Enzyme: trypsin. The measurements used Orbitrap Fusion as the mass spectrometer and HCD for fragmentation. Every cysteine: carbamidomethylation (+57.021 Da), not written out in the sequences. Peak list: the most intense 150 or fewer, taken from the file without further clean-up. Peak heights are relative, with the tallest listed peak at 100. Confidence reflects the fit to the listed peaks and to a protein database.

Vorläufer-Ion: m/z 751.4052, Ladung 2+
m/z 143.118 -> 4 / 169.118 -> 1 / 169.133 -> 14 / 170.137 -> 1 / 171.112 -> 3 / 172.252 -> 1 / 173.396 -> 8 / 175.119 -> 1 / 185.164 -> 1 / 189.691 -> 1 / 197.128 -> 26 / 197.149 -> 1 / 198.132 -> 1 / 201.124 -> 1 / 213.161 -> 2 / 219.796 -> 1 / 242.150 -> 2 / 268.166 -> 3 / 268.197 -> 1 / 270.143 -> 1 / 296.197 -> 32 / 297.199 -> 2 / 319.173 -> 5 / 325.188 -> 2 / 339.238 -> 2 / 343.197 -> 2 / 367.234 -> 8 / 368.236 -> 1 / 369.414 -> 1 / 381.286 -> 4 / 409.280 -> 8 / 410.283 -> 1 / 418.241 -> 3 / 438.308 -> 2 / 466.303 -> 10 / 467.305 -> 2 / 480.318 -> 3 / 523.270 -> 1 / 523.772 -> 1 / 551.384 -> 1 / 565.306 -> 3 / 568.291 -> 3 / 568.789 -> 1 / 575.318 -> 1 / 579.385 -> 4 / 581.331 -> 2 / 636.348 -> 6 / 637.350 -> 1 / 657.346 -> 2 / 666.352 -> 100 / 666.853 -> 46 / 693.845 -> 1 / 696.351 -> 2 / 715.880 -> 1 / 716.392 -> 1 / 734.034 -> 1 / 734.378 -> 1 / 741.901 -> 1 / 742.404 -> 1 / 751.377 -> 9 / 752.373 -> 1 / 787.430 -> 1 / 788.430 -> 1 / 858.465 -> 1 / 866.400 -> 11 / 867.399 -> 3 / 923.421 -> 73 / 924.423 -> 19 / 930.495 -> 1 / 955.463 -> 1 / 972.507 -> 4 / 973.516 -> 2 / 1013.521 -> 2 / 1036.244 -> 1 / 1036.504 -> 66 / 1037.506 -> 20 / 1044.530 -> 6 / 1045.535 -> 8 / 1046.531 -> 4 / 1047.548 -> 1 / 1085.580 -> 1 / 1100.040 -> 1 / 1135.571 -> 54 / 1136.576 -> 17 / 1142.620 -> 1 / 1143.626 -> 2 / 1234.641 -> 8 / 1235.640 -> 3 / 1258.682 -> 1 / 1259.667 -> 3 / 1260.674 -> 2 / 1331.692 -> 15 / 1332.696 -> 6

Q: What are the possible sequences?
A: AVPVVIGDDAFVGSR [near certain, 99%]

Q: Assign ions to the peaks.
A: 143.118 [a2+], 169.133 [int VP-CO], 170.137 [int VP-CO isotope], 171.112 [b2+], 175.119 [y1+], 185.164 [int VI-CO], 197.128 [int VP], 198.132 [int VP isotope], 213.161 [int VI], 268.166 [b3+], 296.197 [int VPV], 297.199 [int VPV isotope], 319.173 [y3+], 339.238 [a4+], 367.234 [b4+], 368.236 [b4+ isotope], 409.280 [int PVVI], 410.283 [int PVVI isotope], 418.241 [y4+], 438.308 [a5+], 466.303 [b5+], 467.305 [b5+ isotope], 565.306 [y5+], 568.291 [y11++], 568.789 [y11++ isotope], 579.385 [b6+], 581.331 [int PVVIGD], 636.348 [y6+], 637.350 [y6+ isotope], 657.346 [y13-H2O++], 666.352 [y13++], 666.853 [y13++ isotope], 715.880 [y14++], 742.404 [prec-H2O++], 866.400 [y8+], 867.399 [y8+ isotope], 923.421 [y9+], 924.423 [y9+ isotope], 1036.504 [y10+], 1037.506 [y10+ isotope], 1135.571 [y11+], 1136.576 [y11+ isotope], 1234.641 [y12+], 1235.640 [y12+ isotope], 1331.692 [y13+], 1332.696 [y13+ isotope]